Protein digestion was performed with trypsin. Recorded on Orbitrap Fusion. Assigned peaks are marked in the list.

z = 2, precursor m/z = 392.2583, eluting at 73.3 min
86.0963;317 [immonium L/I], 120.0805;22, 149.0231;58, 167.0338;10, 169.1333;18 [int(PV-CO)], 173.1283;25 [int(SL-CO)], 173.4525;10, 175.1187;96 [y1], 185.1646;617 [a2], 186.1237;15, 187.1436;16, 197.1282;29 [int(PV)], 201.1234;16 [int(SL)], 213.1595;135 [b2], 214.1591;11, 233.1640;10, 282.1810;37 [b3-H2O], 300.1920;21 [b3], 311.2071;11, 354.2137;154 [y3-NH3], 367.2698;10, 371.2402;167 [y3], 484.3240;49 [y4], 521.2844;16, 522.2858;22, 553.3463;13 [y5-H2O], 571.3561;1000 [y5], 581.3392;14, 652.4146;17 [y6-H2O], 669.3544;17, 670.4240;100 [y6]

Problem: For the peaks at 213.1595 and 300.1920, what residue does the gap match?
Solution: Difference 87.0325, in line with serine (S) (residue mass 87.0320).

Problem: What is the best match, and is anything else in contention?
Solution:
* LVSLPVR | 0.99

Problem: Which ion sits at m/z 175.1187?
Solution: mz=175.1187; ion=y1; description=the last residue (R), charge 1+

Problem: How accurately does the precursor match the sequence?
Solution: Since the calculated m/z is 392.2580, the error works out to +0.8 ppm.

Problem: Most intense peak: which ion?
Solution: The peak at m/z 571.3561 is assigned to y5, which represents the last 5 residues (SLPVR), charge 1+.

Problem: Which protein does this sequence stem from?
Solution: V-type ATP synthase alpha chain (atpA, A0AA41K8W6, Enterocloster citroniae), residues 546 to 552.